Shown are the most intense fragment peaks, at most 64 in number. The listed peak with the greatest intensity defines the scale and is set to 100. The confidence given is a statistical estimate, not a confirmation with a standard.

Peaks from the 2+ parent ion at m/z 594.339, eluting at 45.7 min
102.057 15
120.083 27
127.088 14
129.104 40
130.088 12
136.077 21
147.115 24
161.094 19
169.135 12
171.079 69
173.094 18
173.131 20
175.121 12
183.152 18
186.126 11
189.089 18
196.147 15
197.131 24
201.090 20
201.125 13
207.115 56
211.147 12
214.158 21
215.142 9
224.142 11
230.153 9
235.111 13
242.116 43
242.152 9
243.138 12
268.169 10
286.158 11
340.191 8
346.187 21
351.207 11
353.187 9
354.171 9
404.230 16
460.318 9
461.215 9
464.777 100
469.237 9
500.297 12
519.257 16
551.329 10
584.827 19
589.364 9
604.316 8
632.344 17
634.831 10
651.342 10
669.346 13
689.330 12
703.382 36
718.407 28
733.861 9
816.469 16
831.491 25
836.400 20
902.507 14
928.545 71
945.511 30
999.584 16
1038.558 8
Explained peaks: y1 = 147.115 | y4 = 460.318 | y5 = 589.364 | y6 = 718.407 | y7 = 831.491 | y8 = 928.545 | y8(2+) = 464.777 | y9 = 999.584 | y9(2+) = 500.297 | b2 = 189.089 | y1-18 = 129.104 | y1-17 = 130.088 | b2-18 = 171.079 | b3-18 = 242.116 | a2 = 161.094 | internal PLE = 340.191 | internal PLEE = 469.237 | imm(E) = 102.057
Interpretation: TSAPLEESLIK [very strong, 99%]
Molecular formula: C52H90N12O19; Calculated monoisotopic mass: 1186.6445 Da; Bond coverage: 7 of 10; Observed mass: 1186.663 Da; Residues whose order the peaks leave open: T1-S2, S8-I10
Apparently also in the isolation window: QIEIAIDATGR, 2+, precursor 593.83. Ions: y1 = 175.121 | b2 = 242.152 | y4 = 404.230 | y5 = 519.257 | y6 = 632.344 | y7 = 703.382 | y8 = 816.469 | y9 = 945.511

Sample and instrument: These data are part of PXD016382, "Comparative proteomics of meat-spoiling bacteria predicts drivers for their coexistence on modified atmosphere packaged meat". Sample conditions: material: bacterial cells; medium: meat simulation medium; time: exponential growth phase. Digestion protease: trypsin. Instrument: Q Exactive HF-X, HCD.